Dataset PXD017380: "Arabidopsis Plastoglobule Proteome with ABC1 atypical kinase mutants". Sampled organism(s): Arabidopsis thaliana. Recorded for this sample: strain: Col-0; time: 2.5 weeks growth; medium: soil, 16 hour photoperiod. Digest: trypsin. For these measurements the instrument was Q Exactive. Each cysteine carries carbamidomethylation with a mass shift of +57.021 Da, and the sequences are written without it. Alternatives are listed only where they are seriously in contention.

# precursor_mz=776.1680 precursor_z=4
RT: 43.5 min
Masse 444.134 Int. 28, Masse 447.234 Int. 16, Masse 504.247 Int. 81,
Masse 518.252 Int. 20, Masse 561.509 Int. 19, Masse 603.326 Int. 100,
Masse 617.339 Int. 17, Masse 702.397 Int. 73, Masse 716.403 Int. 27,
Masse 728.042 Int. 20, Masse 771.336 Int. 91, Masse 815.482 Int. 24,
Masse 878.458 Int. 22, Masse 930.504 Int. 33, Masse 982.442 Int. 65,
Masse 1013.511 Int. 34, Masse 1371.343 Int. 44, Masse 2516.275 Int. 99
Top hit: VVMATDLLALTM[+15.9949]LKPPGEFGADIVVGSGQR
Probability: 30%
Alternative assignments: VVM[+15.9949]ATDLLALTMLKPPGEFGADIVVGSGQR, probability 30%; something else, probability 40%
Fragment assignments under the best match:
y4: 447.23
y5: 504.25
y6: 603.33
y7: 702.40
y8: 815.48
y9: 930.50